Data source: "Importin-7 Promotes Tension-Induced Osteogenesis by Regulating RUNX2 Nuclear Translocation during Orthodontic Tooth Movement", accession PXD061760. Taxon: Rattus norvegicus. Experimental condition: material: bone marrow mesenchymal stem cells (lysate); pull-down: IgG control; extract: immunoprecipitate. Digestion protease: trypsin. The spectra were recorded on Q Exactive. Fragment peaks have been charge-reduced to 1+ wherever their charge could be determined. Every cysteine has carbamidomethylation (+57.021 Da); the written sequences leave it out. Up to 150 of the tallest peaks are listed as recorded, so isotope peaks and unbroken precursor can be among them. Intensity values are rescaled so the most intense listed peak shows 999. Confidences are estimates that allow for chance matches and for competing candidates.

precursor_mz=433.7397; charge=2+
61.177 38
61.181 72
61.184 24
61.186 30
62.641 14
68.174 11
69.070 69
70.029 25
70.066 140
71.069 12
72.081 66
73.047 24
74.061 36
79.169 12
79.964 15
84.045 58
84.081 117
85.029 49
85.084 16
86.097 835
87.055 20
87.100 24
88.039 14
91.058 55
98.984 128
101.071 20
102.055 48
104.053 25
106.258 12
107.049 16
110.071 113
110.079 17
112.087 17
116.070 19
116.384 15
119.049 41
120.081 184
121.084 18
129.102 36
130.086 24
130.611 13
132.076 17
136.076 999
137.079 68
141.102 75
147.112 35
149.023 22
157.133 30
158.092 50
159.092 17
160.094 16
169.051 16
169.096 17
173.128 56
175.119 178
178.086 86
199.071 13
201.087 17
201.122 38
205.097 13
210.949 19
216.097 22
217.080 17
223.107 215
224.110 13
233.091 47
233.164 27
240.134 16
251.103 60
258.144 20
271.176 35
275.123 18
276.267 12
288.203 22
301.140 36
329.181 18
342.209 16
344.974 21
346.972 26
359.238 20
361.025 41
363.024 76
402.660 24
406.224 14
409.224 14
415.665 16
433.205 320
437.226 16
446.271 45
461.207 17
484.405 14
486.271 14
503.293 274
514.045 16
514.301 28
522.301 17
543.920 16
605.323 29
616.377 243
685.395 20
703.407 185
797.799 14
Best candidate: YSLGTGIR 0.99
Modifications: none | Chemical formula: C38H63N11O12 | Calculated mass: 865.4658 Da | Mass error: -1.1 ppm | Bond coverage: 6 of 7 | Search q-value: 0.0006 | Residues the ladder does not order: T5-G6
Matched peaks: 175.119 -> y(1); 288.203 -> y(2); 446.271 -> y(4); 503.293 -> y(5); 616.377 -> y(6); 703.407 -> y(7); 251.103 -> b(2); 158.092 -> y(1)-NH3; 271.176 -> y(2)-NH3; 486.271 -> y(5)-NH3; 685.395 -> y(7)-H2O; 233.091 -> b(2)-H2O; 223.107 -> a(2); 173.128 -> int(SL-CO); 201.122 -> int(SL); 216.097 -> int(GTG); 240.134 -> int(SLG-H2O); 258.144 -> int(SLG); 329.181 -> int(LGTG); 74.061 -> imm(T); 86.097 -> imm(L/I); 112.087 -> imm(R-NH3); 136.076 -> imm(Y); 87.100 -> imm(L/I)+i; 137.079 -> imm(Y)+i; 224.110 -> a(2)+i